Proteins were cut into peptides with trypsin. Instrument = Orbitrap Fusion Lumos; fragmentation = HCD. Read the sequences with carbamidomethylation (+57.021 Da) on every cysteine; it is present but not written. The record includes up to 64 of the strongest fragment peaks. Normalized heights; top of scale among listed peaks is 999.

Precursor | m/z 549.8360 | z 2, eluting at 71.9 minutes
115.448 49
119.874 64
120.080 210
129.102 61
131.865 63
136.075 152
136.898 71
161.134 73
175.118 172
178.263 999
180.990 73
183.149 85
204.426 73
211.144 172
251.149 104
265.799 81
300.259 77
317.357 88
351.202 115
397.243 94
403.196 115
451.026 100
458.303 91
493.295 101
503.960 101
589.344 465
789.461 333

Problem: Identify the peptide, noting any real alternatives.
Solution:
1) LPVSIPLFGR (near certain)

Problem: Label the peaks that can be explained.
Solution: 120.080 -> F immonium, 175.118 -> y(1), 183.149 -> a(2), 211.144 -> b(2), 397.243 -> b(4), 493.295 -> y(9)²⁺, 589.344 -> y(5), 789.461 -> y(7)

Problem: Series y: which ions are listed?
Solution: y1, y5, y7 and y9.

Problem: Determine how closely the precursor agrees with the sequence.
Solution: The computed m/z is 549.8371; the error is therefore -2.1 ppm.

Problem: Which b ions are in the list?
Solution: b2 and b4.